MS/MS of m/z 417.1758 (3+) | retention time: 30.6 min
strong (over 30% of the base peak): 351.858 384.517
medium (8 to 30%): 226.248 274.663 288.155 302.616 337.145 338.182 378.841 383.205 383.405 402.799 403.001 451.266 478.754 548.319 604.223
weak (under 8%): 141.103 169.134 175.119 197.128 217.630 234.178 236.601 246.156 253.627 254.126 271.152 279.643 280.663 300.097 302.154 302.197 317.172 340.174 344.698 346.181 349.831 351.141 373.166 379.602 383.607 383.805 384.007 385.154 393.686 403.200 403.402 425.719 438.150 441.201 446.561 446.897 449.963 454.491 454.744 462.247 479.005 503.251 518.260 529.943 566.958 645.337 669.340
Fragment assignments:
| m/z | ion |
|---|---|
| 175.119 | y1 |
| 338.182 | y2 |
| 451.266 | y3 |
| 548.319 | y4 |
| 274.663 | y4^2+ |
| 271.152 | b2 |
| 438.150 | b3 |
| 441.201 | y7-H3PO4^2+ |
| 254.126 | b2-NH3 |
| 340.174 | b3-H3PO4 |
| 604.223 | b5-H3PO4 |
| 302.616 | b5-H3PO4^2+ |
| 351.141 | b6-H3PO4^2+ |
| 384.517 | precursor-H3PO4^3+ |
Putative peptide: NRS(+79.97)PS(+79.97)PLYR
ID confidence: 99%
PTMs: phosphorylation on S3 and phosphorylation on S5
Chemical formula: C47H78N16O20P2
Monoisotopic mass: 1248.5054 Da
Order taken from the database: N1-R2, P4-S5

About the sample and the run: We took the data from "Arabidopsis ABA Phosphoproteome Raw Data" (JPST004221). Material from Arabidopsis thaliana was analysed. Sample details: strain: Col-0; genotype: wild type; material: root; treatment: abscisic acid (ABA); dose: 50 µM; time: 0 min; extract: phosphopeptide enrichment (HAMMOC). Proteolysis was carried out with trypsin. Recorded with HCD fragmentation (instrument: Q Exactive).